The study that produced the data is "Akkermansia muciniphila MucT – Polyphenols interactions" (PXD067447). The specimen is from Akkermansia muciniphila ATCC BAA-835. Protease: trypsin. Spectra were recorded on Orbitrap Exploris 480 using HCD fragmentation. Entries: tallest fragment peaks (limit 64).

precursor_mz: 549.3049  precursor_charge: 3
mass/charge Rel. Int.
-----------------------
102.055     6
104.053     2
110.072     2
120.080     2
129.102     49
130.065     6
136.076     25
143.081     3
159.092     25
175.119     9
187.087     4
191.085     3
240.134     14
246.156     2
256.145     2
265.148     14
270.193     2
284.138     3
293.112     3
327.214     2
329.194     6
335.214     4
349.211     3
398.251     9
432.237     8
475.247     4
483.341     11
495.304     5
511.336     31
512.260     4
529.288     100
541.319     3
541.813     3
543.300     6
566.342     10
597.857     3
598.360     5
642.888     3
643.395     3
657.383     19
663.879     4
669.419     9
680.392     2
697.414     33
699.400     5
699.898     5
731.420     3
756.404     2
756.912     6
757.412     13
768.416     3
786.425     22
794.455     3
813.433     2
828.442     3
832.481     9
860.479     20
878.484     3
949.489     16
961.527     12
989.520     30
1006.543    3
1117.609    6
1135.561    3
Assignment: RIQLWYEKPWAR
How sure: confident
Runners-up: none
PTMs: none | Chemical formula: C79H116N22O17 | Matched intensity: 72% | Bond coverage: 10 of 11 | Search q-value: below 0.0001 | From protein: beta-N-acetylhexosaminidase (Amuc_2019, B2UP58) | Observed mass: 1644.893 Da | Stretches of unproven order: R1-I2
Peak labels:
imm(E) 102.055
imm(Y) 136.076
imm(W) 159.092
y1 175.119
y2 246.156
internal-PW-28 256.145
y4^2+ 265.148
b2 270.193
internal-PW 284.138
internal-YE 293.112
y5^2+ 329.194
b5^2+ 349.211
b3 398.251
y3 432.237
y7^2+ 475.247
a4 483.341
b4 511.336
y4-17 512.260
y4 529.288
precursor-18^3+ 543.300
y5 657.383
a5 669.419
b5-17 680.392
b5 697.414
y6-18 768.416
y6 786.425
a6 832.481
b6 860.479
y7 949.489
a7 961.527
b7 989.520
b8 1117.609
y8 1135.561
Probable second peptide in the scan: RVAPAALDAMIEKVGLSHRR, 4+, precursor 548.31. Ions: b3 327.214, b5 495.304, b6 566.342, b8 794.455